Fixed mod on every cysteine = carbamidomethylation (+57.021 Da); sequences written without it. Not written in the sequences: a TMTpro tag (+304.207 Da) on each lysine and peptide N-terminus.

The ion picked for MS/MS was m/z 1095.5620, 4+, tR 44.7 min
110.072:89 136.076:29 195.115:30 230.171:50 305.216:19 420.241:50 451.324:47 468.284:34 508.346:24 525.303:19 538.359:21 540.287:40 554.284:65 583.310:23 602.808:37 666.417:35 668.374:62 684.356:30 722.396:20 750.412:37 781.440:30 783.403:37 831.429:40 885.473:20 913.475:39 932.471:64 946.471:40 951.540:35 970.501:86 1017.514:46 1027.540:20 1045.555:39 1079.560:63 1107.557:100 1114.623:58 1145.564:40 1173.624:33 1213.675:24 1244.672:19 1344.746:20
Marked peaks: 110.072 is imm H, 136.076 is imm Y, 195.115 is int(PP), 305.216 is whole tag, 451.324 is y1, 468.284 is b1, 525.303 is b2, 538.359 is y2, 554.284 is b7(2+), 602.808 is b8(2+), 666.417 is y3, 750.412 is b4, 781.440 is y4, 885.473 is b14-17(2+), 913.475 is b5, 951.540 is y6, 970.501 is b6, 1079.560 is a7, 1107.557 is b7, 1114.623 is y7, 1213.675 is y8, 1344.746 is y9
Best hit: YGPQYGHPPPPPPPPDYGPHADSPVLMVYGLDQSK
Reliability: very likely
Modifications: only the fixed ones
Formula: C191[13C]14H298N44[15N]4O56S
Monoisotopic mass: 4378.2018 Da
Mass error: +3.9 ppm
Share of listed intensity explained: 58%
Bond coverage: 15 of 34
Protein's organism: Mus musculus
Measured neutral mass: 4378.219 Da
Order taken from the database: P3-Q4, P9-L26, G30-L31

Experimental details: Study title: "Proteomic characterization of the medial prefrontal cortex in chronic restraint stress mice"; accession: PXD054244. The biological material was derived from Mus musculus. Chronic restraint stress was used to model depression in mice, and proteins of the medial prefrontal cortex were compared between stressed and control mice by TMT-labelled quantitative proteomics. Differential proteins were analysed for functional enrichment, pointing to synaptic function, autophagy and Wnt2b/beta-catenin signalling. Sample details: material: medial prefrontal cortex. Cleaved with trypsin. Note that the instrument was Orbitrap Fusion Lumos.